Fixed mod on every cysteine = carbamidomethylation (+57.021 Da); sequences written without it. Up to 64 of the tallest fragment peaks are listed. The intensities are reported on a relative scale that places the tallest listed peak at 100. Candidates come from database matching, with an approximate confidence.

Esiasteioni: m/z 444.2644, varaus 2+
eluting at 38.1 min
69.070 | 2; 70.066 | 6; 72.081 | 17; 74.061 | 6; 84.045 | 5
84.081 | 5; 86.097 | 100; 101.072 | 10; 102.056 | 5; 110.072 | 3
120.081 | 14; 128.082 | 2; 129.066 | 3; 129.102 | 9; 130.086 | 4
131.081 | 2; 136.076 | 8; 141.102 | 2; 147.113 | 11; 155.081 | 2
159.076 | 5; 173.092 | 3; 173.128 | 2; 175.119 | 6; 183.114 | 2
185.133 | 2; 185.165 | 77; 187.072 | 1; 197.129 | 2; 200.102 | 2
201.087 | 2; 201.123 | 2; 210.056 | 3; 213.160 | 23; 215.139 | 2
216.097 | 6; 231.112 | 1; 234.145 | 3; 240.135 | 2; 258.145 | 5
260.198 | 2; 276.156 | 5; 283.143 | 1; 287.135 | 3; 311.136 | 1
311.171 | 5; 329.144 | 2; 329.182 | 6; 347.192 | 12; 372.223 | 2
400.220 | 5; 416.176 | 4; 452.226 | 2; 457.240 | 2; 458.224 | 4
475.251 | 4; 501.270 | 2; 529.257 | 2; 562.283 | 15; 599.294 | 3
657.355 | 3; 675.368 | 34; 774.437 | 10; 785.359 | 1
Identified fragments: y1 +K = 147.113, y2 +E = 276.156, y3 +A = 347.192, y4 +Q = 475.251, y5 +S = 562.283, y6 +L = 675.368, y7 +V = 774.437, b2 +IV = 213.160, y1-H2O = 129.102, y1-NH3 = 130.086, y2-H2O = 258.145, y3-H2O = 329.182, y4-H2O = 457.240, y4-NH3 = 458.224, y6-H2O = 657.355, a2 = 185.165, int. AE-CO = 173.092, int. LS-CO = 173.128, int. LS-H2O = 183.114, int. QA = 200.102, int. AE = 201.087, int. LS = 201.123, int. SQ = 216.097, int. SQA = 287.135, int. QAE-H2O = 311.136, int. QAE = 329.144, int. LSQA = 400.220, int. SQAE = 416.176, immonium V = 72.081, immonium E-H2O = 84.045, immonium K-NH3 = 84.081, immonium L/I = 86.097, immonium Q = 101.072, immonium E = 102.056
Peptide: IVLSQAEK - near certain, 98%
PTMs: none | Calculated mass: 886.5124 Da | Mass error: +2.1 ppm | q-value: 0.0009 | Observed mass: 886.514 Da | Residues the ladder does not order: none

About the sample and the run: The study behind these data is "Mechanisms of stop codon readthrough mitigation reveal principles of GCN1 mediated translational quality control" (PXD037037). The study covers Caenorhabditis elegans and Homo sapiens. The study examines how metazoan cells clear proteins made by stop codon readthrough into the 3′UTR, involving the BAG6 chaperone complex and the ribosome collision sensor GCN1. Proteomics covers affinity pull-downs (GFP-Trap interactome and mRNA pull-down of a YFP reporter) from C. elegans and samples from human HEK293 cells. Digest: trypsin. The spectra come from Q Exactive HF, and fragmentation was by HCD.